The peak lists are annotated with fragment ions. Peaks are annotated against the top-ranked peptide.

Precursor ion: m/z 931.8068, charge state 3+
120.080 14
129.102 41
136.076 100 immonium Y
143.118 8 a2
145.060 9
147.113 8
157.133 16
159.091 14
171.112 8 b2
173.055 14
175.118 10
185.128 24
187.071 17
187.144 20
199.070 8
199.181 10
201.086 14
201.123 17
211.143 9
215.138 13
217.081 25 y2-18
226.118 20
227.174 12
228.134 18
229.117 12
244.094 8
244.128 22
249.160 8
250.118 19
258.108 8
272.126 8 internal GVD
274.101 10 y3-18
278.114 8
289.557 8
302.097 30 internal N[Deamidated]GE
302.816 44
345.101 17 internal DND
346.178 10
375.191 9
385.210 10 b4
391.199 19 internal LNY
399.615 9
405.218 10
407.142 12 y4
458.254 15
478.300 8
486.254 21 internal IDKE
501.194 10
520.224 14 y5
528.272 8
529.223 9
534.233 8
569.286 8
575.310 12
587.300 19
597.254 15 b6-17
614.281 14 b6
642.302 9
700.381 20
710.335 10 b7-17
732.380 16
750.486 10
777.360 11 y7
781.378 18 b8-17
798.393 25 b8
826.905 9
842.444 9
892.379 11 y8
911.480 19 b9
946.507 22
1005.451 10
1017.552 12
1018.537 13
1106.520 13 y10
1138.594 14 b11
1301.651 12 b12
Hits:
* LGVDNDIALLNYLSSVTIDKEIN[Deamidated]GES (90%)
Modifications: deamidation on N23 | Chemical formula: C121H197N29O46 | Theoretical neutral mass: 2792.3968 Da | Bond coverage: 12 of 25 | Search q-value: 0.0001 | Protein: Transcriptional regulatory protein RcsB (rcsB, B4EZ27) | Taxon: Proteus mirabilis | Stretches of unproven order: L1-G2, V3-D4, N5-D6, I7-A8, L10-N11, L13-V16, T17-I18, K20-E21, N23-S26

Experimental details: Species in the dataset: Candida albicans and Proteus mirabilis HI4320. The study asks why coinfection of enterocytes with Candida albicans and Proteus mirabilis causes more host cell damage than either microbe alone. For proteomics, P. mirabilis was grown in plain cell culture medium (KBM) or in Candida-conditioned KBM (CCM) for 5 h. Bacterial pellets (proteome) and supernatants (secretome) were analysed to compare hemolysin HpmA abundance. Recorded for this sample: strain: HI4320; medium: KBM cell culture medium; treatment: none (unconditioned medium); time: 5 h. Peptides were generated by digestion with trypsin. The peptides were measured on Q Exactive HF.